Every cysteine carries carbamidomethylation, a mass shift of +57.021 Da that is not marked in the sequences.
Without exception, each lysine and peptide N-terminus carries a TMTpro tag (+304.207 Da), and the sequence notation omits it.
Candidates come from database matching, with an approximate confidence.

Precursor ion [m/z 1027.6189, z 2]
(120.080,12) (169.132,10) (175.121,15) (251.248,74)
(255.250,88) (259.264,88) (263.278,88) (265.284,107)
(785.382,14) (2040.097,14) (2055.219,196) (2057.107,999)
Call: ALEVAEYLTPVLK [low]
Precursor neutral mass: 2053.223 Da
Annotation: no assignments

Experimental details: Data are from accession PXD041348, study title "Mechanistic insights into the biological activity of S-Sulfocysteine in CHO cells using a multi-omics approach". The origin of the sample is Cricetulus griseus. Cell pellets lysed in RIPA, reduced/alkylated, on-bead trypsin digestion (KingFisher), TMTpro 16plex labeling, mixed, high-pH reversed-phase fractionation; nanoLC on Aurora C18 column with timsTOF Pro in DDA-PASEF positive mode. Recorded for this sample: run type: fraction series; strain: CHO-K1 GS; material: cells; extract: tryptic peptides, high pH reversed-phase fraction; fraction: fraction 3. For digestion, trypsin was used. Measurements were performed with timsTOF Pro as the instrument.